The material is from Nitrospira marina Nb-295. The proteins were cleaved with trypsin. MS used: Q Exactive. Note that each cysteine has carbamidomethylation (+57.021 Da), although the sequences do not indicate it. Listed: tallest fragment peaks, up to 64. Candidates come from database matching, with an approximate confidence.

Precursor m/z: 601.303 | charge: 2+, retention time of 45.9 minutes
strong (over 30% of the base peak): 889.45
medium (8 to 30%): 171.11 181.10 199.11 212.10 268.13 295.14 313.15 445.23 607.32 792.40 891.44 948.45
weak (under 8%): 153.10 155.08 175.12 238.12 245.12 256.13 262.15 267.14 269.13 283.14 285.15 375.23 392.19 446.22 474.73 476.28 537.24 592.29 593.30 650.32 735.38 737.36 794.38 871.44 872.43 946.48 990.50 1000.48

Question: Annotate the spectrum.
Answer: 175.12 [y1 +R], 262.15 [y2 +S], 375.23 [y3 +L], 476.28 [y4 +T], 607.32 [y5 +M], 735.38 [y6 +Q], 792.40 [y7 +G], 889.45 [y8 +P], 445.23 [y8++], 990.50 [y9 +T], 212.10 [b3 +GGP], 313.15 [b4 +T], 245.12 [y2-NH3], 871.44 [y8-H2O], 872.43 [y8-NH3], 295.14 [b4-H2O], 392.19 [b5-H2O], 285.15 [a4], 592.29 [parent-H2O++], 155.08 [int. GP], 171.11 [int. PT-CO], 181.10 [int. PT-H2O], 199.11 [int. PT], 238.12 [int. GPT-H2O], 256.13 [int. GPT], 283.14 [int. PGQ]

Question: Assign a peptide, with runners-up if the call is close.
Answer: GGPTPGQMTLSR
Confidence in the match: 99%